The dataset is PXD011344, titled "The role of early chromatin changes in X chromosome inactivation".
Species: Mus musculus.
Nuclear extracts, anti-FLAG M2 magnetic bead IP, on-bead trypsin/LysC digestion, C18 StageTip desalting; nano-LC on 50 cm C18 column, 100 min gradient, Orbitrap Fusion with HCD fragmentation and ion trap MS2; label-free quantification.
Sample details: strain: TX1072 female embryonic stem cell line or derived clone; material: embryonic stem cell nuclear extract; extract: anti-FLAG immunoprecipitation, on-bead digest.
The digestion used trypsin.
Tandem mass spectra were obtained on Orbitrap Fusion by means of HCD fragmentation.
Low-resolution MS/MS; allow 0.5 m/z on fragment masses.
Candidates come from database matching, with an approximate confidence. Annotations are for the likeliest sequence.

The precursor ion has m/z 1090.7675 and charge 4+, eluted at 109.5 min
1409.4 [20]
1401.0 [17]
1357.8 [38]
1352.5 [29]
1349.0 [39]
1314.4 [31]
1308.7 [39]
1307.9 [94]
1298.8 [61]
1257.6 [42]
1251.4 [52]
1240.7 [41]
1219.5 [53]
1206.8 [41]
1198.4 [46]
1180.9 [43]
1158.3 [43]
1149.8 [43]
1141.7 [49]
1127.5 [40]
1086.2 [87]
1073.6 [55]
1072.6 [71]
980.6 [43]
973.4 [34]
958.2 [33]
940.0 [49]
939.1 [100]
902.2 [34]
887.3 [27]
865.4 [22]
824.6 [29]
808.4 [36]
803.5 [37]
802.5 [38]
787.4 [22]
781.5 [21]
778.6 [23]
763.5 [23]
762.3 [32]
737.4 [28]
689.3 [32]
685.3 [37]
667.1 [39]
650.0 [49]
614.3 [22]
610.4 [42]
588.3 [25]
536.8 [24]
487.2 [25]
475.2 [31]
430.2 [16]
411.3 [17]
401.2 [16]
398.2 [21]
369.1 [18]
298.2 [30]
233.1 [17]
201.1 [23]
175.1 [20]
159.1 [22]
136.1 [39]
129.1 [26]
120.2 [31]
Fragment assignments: 175.1 y1+, 787.4 y6+, 430.2 y7++, 958.2 y16++, 1158.3 y20++, 1307.9 y23++, 1401.0 y25++, 369.1 b3+, 902.2 b8+, 973.4 b9+, 487.2 b9++, 1072.6 b10+, 536.8 b10++, 1219.5 b11+, 610.4 b11++, 667.1 b12++, 824.6 b15++, 120.2 Imm-F, 136.1 Imm-Y, 1073.6 b10+ isotope
Rank 1: CHQSTETDAVFLLDSVNGQAESLDHLGSQYQQALQEIER
Est. probability: 0.90
Formula: C184H287N53O68S; Monoisotopic mass: 4359.0350 Da; Matched intensity: 32%; Bonds covered: 14 of 38; Observed mass: 4359.041 Da; Stretches of unproven order: C1-Q3, S4-D8, L13-D14, N17-Q19, A20-L23, D24-Q32, L34-E38